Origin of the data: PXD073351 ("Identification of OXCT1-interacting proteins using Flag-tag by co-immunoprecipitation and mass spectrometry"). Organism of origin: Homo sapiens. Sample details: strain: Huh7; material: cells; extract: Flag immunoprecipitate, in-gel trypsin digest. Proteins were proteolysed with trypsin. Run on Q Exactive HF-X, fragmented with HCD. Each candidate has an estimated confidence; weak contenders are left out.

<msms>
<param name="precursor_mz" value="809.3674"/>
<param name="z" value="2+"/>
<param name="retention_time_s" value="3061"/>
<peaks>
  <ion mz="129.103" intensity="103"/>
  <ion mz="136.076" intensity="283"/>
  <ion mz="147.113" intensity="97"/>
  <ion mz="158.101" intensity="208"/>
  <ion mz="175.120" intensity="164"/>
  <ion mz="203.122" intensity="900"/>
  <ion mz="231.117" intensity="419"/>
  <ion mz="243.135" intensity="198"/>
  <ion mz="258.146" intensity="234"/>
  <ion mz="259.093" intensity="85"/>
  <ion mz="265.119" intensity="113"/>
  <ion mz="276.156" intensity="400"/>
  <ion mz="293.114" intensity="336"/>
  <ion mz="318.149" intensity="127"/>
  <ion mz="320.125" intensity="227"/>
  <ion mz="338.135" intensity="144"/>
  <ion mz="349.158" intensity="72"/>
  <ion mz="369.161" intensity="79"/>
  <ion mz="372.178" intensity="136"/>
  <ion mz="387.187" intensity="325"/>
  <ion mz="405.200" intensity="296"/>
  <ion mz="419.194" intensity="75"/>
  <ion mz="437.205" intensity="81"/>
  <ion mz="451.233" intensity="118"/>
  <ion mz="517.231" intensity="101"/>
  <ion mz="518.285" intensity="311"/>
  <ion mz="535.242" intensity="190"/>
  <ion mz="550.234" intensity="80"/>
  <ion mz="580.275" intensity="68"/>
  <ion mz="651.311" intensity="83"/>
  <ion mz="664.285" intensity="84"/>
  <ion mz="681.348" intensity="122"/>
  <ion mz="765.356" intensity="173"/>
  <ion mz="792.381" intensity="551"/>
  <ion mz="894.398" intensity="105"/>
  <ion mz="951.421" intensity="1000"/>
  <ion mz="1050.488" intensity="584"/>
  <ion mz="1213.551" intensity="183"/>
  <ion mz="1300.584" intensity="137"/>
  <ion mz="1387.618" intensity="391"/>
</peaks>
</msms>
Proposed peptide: MVSSYVGENAEFER
Confidence in the match: 0.99
Mods: none | Molecular formula: C69H104N18O25S | From protein: Succinyl-CoA:3-ketoacid coenzyme A transferase 1, mitochondrial (OXCT1, P55809) | Position in protein: 111-124 | Species: Homo sapiens | Measured neutral mass: 1616.720 Da | Residues whose order the peaks leave open: M1-V2, F12-E13
Peaks accounted for: [(175.120, "y_1"), (451.233, "y_3"), (580.275, "y_4"), (651.311, "y_5"), (765.356, "y_6"), (894.398, "y_7"), (951.421, "y_8"), (1050.488, "y_9"), (1213.551, "y_10"), (1300.584, "y_11"), (1387.618, "y_12"), (231.117, "b_2"), (318.149, "b_3"), (517.231, "y_9-NH3^2+"), (550.234, "b_5-H2O"), (203.122, "a_2"), (320.125, "int SSY-H2O"), (338.135, "int SSY"), (437.205, "int VSSY"), (136.076, "immonium Y")]